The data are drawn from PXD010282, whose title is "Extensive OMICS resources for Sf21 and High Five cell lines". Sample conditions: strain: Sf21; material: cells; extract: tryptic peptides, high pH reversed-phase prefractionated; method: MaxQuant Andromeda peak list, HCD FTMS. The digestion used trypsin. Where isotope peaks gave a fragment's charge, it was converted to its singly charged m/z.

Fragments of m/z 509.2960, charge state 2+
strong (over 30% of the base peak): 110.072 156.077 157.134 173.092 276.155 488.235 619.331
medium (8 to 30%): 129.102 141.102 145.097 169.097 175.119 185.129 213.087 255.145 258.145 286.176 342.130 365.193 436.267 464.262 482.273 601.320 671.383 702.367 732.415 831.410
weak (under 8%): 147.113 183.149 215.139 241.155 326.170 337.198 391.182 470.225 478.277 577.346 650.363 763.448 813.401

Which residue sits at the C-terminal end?
Residue: histidine (H).

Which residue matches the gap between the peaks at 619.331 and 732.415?
gap=113.084; residue=leucine or isoleucine (L/I); residue mass=113.084

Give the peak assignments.
156.077  y1
255.145  y2
482.273  y5
619.331  y6
732.415  y7
173.092  b2
286.176  b3
650.363  b7
763.448  b8
145.097  a2
365.193  int(IHGG)
110.072  H immonium

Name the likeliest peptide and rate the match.
TALIHGGLVH, high

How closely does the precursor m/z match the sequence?
The calculated value is m/z 509.2956, and the resulting error is +0.7 ppm.

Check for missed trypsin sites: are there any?
None.